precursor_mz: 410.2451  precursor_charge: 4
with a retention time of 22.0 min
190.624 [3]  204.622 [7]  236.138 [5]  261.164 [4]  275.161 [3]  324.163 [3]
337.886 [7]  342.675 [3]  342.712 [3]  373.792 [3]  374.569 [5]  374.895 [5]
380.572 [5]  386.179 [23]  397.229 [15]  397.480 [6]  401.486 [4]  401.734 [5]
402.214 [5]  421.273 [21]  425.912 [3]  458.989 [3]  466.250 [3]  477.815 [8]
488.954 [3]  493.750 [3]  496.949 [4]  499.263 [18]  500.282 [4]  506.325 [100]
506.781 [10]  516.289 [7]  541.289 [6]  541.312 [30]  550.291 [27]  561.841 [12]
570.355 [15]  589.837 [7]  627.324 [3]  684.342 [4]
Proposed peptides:
* RDNIQGITKPAIRR - strong, 90%
Mods: none
Monoisotopic mass: 1636.9485 Da
Explained intensity: 54%
Cleavages seen: 5 of 13
From protein: Histone H4 (H4C1, P62805)
Precursor neutral mass: 1636.951 Da
Peaks accounted for: 337.886 = y9^3 | 342.675 = b6^2 | 380.572 = y10^3 | 386.179 = b3 | 421.273 = y7^2 | 477.815 = y8^2 | 499.263 = b4 | 506.325 = y9^2 | 561.841 = y10-17^2 | 570.355 = y10^2 | 627.324 = b5 | 684.342 = b6

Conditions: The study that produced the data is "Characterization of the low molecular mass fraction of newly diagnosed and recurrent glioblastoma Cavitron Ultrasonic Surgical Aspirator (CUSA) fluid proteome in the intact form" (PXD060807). Taxonomy: Homo sapiens. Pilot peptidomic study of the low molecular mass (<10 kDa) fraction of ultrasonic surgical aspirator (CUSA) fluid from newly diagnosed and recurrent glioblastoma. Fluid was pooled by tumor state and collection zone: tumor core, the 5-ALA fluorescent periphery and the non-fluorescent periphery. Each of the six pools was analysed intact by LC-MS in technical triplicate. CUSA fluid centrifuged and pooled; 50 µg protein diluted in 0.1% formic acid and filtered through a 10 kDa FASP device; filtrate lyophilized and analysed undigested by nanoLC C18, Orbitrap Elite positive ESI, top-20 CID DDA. Sample conditions: material: CUSA fluid from 5-ALA positive periphery; clinical group: recurrent glioblastoma; extract: <10 kDa filtrate, intact peptides (FASP); pooling: pooled across patients. A protease was not used on the sample before the peptides were measured. Instrument of acquisition: LTQ Orbitrap Elite.